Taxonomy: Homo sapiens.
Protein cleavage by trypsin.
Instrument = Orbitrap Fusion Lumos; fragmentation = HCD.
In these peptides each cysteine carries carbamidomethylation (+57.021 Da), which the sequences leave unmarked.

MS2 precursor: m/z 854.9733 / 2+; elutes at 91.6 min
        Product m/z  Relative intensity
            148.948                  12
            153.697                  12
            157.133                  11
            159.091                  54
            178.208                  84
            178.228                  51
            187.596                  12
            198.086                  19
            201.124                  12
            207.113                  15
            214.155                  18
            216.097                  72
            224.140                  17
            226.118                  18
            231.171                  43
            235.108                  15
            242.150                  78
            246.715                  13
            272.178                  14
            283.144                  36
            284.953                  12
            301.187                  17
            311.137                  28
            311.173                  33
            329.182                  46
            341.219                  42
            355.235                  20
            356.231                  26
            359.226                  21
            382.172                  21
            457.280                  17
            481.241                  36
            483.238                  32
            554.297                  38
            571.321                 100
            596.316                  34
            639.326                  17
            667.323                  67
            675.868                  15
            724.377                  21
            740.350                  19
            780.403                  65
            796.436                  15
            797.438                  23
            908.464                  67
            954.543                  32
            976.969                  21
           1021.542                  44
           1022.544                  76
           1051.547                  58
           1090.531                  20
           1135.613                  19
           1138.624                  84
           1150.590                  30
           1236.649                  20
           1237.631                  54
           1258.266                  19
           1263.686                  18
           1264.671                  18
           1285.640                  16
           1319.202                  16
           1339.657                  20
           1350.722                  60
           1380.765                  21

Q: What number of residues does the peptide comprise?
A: A total of 14 residues.

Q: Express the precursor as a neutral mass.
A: By the relation M = (m/z − 1.00728) × 2, M is 1707.932 Da.

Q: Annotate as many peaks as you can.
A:
* 231.171 = y(2)
* 359.226 = y(3)
* 954.543 = y(8)
* 1138.624 = y(10)
* 1380.765 = y(11)
* 216.097 = b(2)
* 329.182 = b(3)
* 571.321 = b(4)
* 1051.547 = b(9)
* 1237.631 = b(10)
* 1350.722 = b(11)
* 675.868 = b(11)++
* 796.436 = b(13)++
* 341.219 = y(3)-H2O
* 198.086 = b(2)-H2O
* 311.173 = b(3)-H2O
* 554.297 = b(4)-NH3
* 301.187 = a(3)
* 355.235 = int. LQL
* 457.280 = int. TLK(+114.04)
* 481.241 = int. PSPQA
* 483.238 = int. PQAW
* 596.316 = int. PQAWL
* 667.323 = int. PSPQAW
* 724.377 = int. PQAWLQ
* 159.091 = imm W

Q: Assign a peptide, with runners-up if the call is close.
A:
#1 NTLK(+114.04)PSPQAWLQLV: secure

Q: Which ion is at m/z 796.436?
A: Ion b(13)++ is the peak at m/z 796.436: the first 13 residues (NTLKPSPQAWLQL), charge 2+.

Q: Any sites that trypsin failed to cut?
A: No.